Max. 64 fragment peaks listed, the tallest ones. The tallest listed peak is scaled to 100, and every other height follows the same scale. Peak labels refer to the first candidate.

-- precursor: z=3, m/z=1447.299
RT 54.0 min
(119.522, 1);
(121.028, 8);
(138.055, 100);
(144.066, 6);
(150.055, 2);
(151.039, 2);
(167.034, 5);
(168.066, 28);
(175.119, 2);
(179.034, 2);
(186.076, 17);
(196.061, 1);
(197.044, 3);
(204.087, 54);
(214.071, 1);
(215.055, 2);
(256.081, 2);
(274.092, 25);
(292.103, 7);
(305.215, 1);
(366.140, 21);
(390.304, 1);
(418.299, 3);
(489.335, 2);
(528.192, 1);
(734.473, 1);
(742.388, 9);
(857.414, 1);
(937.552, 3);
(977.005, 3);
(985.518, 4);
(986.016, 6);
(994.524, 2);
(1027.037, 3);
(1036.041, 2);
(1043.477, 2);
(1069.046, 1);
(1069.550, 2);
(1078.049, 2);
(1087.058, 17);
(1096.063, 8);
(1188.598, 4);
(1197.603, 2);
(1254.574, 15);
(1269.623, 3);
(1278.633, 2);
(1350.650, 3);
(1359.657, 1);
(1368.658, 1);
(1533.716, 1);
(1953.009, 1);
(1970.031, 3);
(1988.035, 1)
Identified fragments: 175.119 = y1 +R; 742.388 = y5; 857.414 = y6 +D; 1043.477 = y8 +GE; 418.299 = b1 +(tmtpro)-L; 489.335 = b2 +A; 1254.574 = y10-H2O; 390.304 = a1; 138.055 = HexNAc fragment oxonium; 144.066 = HexNAc fragment oxonium; 168.066 = HexNAc-2H2O oxonium; 186.076 = HexNAc-H2O oxonium; 204.087 = HexNAc oxonium; 274.092 = NeuAc-H2O oxonium; 292.103 = NeuAc oxonium; 366.140 = HexHexNAc oxonium; 528.192 = Hex2HexNAc oxonium; 994.524 = Y0++; 1096.063 = Y1++; 1197.603 = Y2++; 1278.633 = Y3++; 1359.657 = Y4++; 1988.035 = Y0; 305.215 = intact tag
Likeliest peptide: (tmtpro)-LANLTQGEDQYYLR with an N-glycan of about 2352 Da, composition not settled, probability 0.90
Neutral mass: 4338.875 Da

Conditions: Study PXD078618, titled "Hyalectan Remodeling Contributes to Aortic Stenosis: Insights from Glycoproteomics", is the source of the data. Organism: Homo sapiens. Sample details: material: aortic valve leaflet; extract: guanidine HCl extract, glycopeptide enriched (HILIC-Z); multiplexed groups: control valve, noncalcified and calcified regions of diseased valve, pooled reference. Digestion: trypsin. Instrument: Orbitrap Ascend; fragmentation: HCD.